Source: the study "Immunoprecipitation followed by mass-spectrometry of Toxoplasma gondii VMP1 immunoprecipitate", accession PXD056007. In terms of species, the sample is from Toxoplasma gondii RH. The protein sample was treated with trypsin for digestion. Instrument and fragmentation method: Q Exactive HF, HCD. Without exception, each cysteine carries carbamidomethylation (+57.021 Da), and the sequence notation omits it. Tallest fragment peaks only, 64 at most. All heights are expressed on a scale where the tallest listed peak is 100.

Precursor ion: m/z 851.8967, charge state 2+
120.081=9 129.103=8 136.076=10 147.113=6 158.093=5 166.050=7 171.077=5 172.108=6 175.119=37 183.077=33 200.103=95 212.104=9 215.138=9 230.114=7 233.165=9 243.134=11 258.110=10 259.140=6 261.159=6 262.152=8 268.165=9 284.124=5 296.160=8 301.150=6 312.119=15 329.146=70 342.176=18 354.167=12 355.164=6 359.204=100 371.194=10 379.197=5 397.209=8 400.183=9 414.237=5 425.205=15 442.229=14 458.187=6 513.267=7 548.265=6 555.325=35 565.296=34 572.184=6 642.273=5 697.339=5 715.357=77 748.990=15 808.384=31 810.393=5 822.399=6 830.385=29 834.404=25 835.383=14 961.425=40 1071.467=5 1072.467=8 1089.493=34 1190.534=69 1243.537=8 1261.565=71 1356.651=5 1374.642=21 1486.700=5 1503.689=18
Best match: AQELATQMDCPVPSR
Confidence: 0.99
Alternative assignments: none found
Intensity explained: 75% | Protein: Alveolin domain containing intermediate filament IMC7 (BN1205_052950, B9PYT6) | Residues whose order the peaks leave open: A1-Q2, P11-V12
Peak identities: 359.204: y3, 200.103: b2, 715.357: y6, 1261.565: y11, 329.146: b3, 1190.534: y10, 961.425: y8, 175.119: y1, 555.325: y5, 1089.493: y9, 183.077: b2-NH3, 830.385: y7, 1374.642: y12, 342.176: y3-NH3, 1503.689: y13, 312.119: b3-NH3, 425.205: b4-NH3, 442.229: b4, 243.134: internal EL, 258.110: internal QE, 371.194: internal QEL, 212.104: internal TQ-H2O, 215.138: internal EL-CO, 1072.467: y9-NH3, 262.152: y2, 513.267: b5, 230.114: internal TQ, 301.150: a3, 172.108: a2, 414.237: a4, 158.093: y1-NH3, 1071.467: y9-H2O, 697.339: y6-H2O, 1356.651: y12-H2O